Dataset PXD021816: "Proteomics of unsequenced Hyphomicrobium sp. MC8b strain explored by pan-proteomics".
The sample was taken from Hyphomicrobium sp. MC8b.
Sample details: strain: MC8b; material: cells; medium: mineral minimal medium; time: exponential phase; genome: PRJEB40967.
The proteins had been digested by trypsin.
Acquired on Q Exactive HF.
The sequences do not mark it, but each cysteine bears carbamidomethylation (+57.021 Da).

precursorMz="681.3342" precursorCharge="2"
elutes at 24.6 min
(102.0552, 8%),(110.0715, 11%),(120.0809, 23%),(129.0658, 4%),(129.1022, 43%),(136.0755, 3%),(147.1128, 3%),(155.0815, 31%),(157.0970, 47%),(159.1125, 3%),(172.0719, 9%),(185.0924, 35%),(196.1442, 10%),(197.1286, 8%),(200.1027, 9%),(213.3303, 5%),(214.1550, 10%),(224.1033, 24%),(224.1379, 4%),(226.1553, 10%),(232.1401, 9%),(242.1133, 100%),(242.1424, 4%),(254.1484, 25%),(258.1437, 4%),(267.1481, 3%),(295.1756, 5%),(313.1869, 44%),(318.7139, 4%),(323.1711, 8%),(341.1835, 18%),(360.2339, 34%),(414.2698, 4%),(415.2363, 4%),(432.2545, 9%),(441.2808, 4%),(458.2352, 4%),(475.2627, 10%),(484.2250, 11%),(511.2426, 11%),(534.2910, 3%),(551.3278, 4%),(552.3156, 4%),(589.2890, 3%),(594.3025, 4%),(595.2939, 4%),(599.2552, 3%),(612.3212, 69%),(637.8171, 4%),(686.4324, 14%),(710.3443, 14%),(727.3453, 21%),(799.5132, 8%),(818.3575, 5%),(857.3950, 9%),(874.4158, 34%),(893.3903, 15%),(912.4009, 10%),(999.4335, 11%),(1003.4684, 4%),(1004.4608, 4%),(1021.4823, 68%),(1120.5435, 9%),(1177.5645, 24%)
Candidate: SPGVFFDHDRGK, probability 0.99
Precursor error: +1.1 ppm
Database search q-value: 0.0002
Labelled peaks: 110.0715 immonium H, 120.0809 immonium F, 129.1022 y1-H2O, 147.1128 y1, 155.0815 internal PG, 157.0970 a2, 185.0924 b2, 224.1033 b3-H2O, 242.1133 b3, 254.1484 internal PGV, 313.1869 a4, 323.1711 b4-H2O, 341.1835 b4, 360.2339 y3, 458.2352 y4-NH3, 475.2627 y4, 511.2426 y8 2+, 589.2890 y10 2+, 594.3025 y5-H2O, 595.2939 y5-NH3, 612.3212 y5, 637.8171 y11 2+, 727.3453 y6, 857.3950 y7-NH3, 874.4158 y7, 1003.4684 y8-H2O, 1004.4608 y8-NH3, 1021.4823 y8, 1120.5435 y9, 1177.5645 y10